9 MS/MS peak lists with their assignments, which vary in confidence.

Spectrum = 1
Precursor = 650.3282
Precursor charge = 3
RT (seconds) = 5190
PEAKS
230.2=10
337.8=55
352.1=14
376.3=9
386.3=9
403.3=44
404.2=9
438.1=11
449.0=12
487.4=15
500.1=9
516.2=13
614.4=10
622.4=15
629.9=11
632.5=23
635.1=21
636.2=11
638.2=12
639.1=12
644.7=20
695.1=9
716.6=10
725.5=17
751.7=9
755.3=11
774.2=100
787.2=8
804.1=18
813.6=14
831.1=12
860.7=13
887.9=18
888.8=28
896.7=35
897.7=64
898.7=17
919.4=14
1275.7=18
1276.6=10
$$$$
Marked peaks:
337.8 y_5 2+
386.3 y_3-NH3
403.3 y_3
404.2 y_3 M+1
487.4 b_3
622.4 a_4
632.5 b_4-H2O
644.7 prec-H2O 3+
716.6 b_10 2+
774.2 b_11 2+
804.1 y_13 2+
813.6 b_5
831.1 b_12 2+
887.9 b_13 2+
896.7 b_6-H2O
1275.7 b_9
1276.6 b_9 M+1
Interpretation: [TMT6plex]-IGSYYTVFDRDNNR - 0.99
Modifications: a TMT 6/10/11-plex tag on the N-terminus
Theoretical neutral mass: 1947.9642 Da
Species: Mus musculus
Measured neutral mass: 1947.963 Da
Specificity: one end was not made by the enzyme

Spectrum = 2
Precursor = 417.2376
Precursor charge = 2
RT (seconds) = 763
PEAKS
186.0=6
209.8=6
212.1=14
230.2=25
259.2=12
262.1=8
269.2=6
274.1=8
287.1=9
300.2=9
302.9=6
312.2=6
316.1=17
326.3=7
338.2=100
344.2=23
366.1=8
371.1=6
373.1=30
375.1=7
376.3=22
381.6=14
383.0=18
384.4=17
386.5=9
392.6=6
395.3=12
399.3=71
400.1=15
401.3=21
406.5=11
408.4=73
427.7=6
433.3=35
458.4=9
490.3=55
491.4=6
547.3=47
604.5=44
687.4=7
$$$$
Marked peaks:
212.1 b_3-H2O
230.2 b_3
259.2 a_4
269.2 b_4-H2O
274.1 y_4 2+
287.1 b_4
302.9 y_5 2+
326.3 b_5-H2O
338.2 y_6 2+
344.2 b_5
376.3 y_1
401.3 b_6
408.4 prec-H2O 2+
433.3 y_2
490.3 y_3
491.4 y_3 M+1
547.3 y_4
604.5 y_5
Interpretation: ASAGGGGK[TMT6plex] - 0.99
Modifications: a TMT 6/10/11-plex tag on K8
Theoretical neutral mass: 832.4606 Da
Species: Mus musculus
Measured neutral mass: 832.461 Da

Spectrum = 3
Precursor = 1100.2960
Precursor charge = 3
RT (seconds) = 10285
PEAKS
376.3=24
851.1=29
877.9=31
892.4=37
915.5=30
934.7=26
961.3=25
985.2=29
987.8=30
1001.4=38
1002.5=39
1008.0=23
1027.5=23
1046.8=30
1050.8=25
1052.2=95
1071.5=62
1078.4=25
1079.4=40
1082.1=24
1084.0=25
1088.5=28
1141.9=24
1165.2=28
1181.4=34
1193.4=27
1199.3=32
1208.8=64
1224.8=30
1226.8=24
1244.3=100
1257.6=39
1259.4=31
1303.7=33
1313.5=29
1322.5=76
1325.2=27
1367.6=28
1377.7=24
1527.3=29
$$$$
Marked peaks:
376.3 y_1
851.1 y_11 2+
915.5 y_12 2+
934.7 b_20 2+
985.2 b_21 2+
1001.4 y_14 2+
1052.2 y_15 2+
1088.5 y_5
1165.2 y_17 2+
1208.8 y_18 2+
1244.3 y_19 2+
1313.5 y_21-H2O 2+
1322.5 y_21 2+
Interpretation: TALLDAAGVASLLTTAEAVVTEIPK[TMT6plex]EEK[TMT6plex] - 0.90
Modifications: a TMT 6/10/11-plex tag on K25 and a TMT 6/10/11-plex tag on K28
Theoretical neutral mass: 3297.8689 Da
Species: Mus musculus
Measured neutral mass: 3297.866 Da

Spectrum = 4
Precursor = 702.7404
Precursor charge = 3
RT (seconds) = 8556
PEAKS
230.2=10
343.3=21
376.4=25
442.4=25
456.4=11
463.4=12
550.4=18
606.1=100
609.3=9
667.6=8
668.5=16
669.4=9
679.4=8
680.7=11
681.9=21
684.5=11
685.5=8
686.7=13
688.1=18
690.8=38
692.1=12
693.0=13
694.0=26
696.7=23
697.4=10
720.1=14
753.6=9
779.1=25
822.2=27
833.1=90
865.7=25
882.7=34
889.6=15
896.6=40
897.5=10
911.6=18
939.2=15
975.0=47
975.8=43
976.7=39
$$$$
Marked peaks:
343.3 b_1
376.4 y_1
442.4 b_2
456.4 y_6 2+
463.4 y_2
550.4 y_3
606.1 y_9 2+
668.5 b_4
669.4 b_4 M+1
720.1 y_11 2+
753.6 a_5
779.1 b_12 2+
833.1 y_13 2+
882.7 y_14 2+
896.6 b_6
897.5 b_6 M+1
911.6 y_6
Interpretation: [TMT6plex]-LVPELDTVVPLESSK[TMT6plex] plus a sodium ion in place of a proton (+21.982 Da), site not determined - 0.90
Species: Mus musculus
Measured neutral mass: 2105.199 Da

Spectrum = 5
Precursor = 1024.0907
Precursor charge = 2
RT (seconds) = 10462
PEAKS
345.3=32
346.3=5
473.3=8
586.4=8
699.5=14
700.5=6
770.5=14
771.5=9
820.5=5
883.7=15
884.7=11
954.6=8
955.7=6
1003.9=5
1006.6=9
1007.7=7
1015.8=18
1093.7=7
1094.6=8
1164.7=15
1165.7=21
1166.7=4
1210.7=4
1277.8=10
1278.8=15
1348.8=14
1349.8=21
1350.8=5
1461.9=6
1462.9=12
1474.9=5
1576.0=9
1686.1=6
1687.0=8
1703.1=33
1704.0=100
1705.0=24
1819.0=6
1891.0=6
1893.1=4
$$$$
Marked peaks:
345.3 b_1
473.3 b_2
586.4 b_3
699.5 b_4
700.5 b_4 M+1
770.5 b_5
771.5 b_5 M+1
820.5 y_7
883.7 b_6
954.6 b_7
955.7 b_7 M+1
1006.6 y_9
1007.7 y_9 M+1
1093.7 y_10
1164.7 y_11
1210.7 b_10-NH3
1277.8 y_12
1348.8 y_13
1461.9 y_14
1686.1 y_16-NH3
1687.0 y_16-NH3 M+1
1703.1 y_16
Interpretation: [TMT6plex]-N[Deamidated]QLLAIASSVFVASQLR - 0.95
Modifications: a TMT 6/10/11-plex tag on the N-terminus and deamidation on N1
Theoretical neutral mass: 2046.1676 Da
Species: Mus musculus
Measured neutral mass: 2046.167 Da

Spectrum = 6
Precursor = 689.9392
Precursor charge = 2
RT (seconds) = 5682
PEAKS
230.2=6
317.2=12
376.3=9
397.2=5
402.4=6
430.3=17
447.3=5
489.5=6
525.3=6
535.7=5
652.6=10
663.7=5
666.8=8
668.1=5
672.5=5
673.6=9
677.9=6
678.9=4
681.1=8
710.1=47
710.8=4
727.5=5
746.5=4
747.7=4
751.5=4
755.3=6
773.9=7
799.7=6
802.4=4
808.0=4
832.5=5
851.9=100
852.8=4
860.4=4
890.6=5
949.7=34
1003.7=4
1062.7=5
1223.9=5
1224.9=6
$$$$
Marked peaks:
317.2 b_1
376.3 y_1
402.4 a_2
430.3 b_2
489.5 y_2
652.6 y_3
681.1 prec-H2O 2+
727.5 b_5
751.5 y_4
890.6 b_6
949.7 y_6
1003.7 b_7
1062.7 y_7
Interpretation: [TMT6plex]-SLPTVYLK[TMT6plex] - 0.99
Modifications: a TMT 6/10/11-plex tag on the N-terminus and a TMT 6/10/11-plex tag on K8
Theoretical neutral mass: 1377.8637 Da
Measured neutral mass: 1377.864 Da
Specificity: one end was not made by the enzyme

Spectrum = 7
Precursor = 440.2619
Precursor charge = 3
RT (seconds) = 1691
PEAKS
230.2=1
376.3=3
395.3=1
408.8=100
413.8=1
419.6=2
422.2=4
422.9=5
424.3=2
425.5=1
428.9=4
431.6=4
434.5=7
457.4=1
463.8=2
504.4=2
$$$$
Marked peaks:
376.3 y_1
422.9 y_5-H2O 2+
434.5 prec-H2O 3+
Interpretation: VK[TMT6plex]ENDQK[TMT6plex] - 0.55
Measured neutral mass: 1317.764 Da

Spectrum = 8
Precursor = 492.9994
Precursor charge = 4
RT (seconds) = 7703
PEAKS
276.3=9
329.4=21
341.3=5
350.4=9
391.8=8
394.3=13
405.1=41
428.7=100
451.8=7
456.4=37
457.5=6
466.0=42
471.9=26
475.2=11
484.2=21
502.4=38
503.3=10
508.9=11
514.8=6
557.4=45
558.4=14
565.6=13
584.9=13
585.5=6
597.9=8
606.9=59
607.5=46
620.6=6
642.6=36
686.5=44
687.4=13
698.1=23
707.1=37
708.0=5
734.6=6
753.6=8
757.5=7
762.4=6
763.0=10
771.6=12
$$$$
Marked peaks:
276.3 y_2
329.4 b_1
405.1 y_3
484.2 y_4-H2O
502.4 y_4
503.3 y_4 M+1
514.8 y_8 2+
557.4 b_3
597.9 y_10-H2O 2+
606.9 y_10 2+
642.6 y_11 2+
686.5 b_4
687.4 b_4 M+1
698.1 y_12-H2O 2+
707.1 y_12 2+
734.6 b_11 2+
757.5 b_5
762.4 y_13-H2O 2+
771.6 y_13 2+
Interpretation: [TMT6plex]-VVEEAPSIFLDPETR plus a calcium ion in place of two protons (+37.947 Da), site not determined - 0.90
Species: Mus musculus
Measured neutral mass: 1967.968 Da

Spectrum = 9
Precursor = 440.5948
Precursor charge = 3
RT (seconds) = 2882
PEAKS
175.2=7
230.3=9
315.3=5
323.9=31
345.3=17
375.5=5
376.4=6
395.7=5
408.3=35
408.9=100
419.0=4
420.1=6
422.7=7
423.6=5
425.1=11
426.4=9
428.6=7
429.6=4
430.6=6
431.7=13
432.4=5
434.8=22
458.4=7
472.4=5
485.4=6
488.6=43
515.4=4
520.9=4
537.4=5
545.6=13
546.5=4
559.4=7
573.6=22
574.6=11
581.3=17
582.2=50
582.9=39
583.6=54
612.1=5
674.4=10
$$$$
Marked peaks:
175.2 y_1
323.9 y_3 2+
345.3 b_1
431.7 y_5 2+
434.8 prec-H2O 3+
458.4 b_2
488.6 y_6 2+
573.6 b_6 2+
674.4 b_4
Interpretation: [TMT6plex]-DISENK[TMT6plex]R - 0.70
Measured neutral mass: 1318.763 Da

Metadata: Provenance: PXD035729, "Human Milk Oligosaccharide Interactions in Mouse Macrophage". The analysed material came from Mus musculus. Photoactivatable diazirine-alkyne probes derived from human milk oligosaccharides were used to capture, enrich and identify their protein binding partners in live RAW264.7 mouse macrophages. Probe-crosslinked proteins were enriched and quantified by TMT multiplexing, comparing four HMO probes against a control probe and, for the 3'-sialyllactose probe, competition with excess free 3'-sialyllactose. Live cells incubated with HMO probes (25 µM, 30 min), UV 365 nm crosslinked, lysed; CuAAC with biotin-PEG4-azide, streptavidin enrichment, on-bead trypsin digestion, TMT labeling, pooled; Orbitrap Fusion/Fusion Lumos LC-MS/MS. The digesting enzyme was trypsin. Fragmentation was done with CID. Fragment tolerance: 0.5 m/z.